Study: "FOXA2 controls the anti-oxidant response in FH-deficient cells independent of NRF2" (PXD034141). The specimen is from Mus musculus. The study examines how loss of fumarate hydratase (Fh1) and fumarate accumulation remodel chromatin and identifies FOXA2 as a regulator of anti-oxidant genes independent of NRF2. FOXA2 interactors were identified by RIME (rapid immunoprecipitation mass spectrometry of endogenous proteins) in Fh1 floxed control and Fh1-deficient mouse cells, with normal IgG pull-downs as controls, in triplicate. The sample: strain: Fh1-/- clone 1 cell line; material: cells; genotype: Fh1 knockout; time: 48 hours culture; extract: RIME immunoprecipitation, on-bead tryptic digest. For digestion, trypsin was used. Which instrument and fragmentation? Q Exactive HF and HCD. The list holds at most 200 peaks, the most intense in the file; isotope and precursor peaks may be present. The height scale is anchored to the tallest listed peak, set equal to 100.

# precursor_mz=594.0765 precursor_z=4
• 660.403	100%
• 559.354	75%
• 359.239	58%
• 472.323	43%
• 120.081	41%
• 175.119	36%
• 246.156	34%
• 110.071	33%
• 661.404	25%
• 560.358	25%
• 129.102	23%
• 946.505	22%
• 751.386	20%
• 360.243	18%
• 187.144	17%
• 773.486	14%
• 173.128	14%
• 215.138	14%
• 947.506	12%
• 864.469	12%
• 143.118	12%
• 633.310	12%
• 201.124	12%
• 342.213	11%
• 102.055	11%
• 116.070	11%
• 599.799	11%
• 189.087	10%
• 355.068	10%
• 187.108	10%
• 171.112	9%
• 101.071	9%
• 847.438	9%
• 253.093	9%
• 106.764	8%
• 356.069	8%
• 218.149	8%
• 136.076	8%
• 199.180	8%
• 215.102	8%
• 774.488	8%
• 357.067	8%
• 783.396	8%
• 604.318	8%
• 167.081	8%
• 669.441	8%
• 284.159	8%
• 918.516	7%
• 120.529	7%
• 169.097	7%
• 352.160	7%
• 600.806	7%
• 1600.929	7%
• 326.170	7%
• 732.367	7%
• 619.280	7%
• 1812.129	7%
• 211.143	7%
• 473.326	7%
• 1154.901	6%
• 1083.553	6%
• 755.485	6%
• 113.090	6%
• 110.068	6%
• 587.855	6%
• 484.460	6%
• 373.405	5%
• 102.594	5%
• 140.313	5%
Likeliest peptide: RYQAGGLTVHDVTTTLTSLLAR (confidence 0.99)
PTMs: none | Formula: C103H173N31O33 | Calculated mass: 2372.2812 Da | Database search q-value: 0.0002 | From protein: Epiplakin (Eppk1, Q8R0W0) | Organism: Mus musculus
Marked peaks: Q immonium at 101.071 | H immonium at 110.071 | Y immonium at 136.076 | internal GL-CO at 143.118 | internal GL at 171.112 | internal TV-CO at 173.128 | y(1)+ at 175.119 | internal DV-CO at 187.108 | internal LT-CO at 187.144 | internal TS at 189.087 | internal TV at 201.124 | internal DV at 215.102 | internal LT at 215.138 | y(2)+ at 246.156 | internal HD at 253.093 | y(3)-NH3+ at 342.213 | internal VHD at 352.160 | y(3)+ at 359.239 | y(3)+ isotope at 360.243 | y(4)+ at 472.323 | y(4)+ isotope at 473.326 | y(5)+ at 559.354 | y(5)+ isotope at 560.358 | b(11)++ at 599.799 | b(6)+ at 633.310 | y(6)+ at 660.403 | y(6)+ isotope at 661.404 | y(7)+ at 773.486 | y(7)+ isotope at 774.488 | b(8)+ at 847.438 | a(9)+ at 918.516 | b(9)+ at 946.505 | b(9)+ isotope at 947.506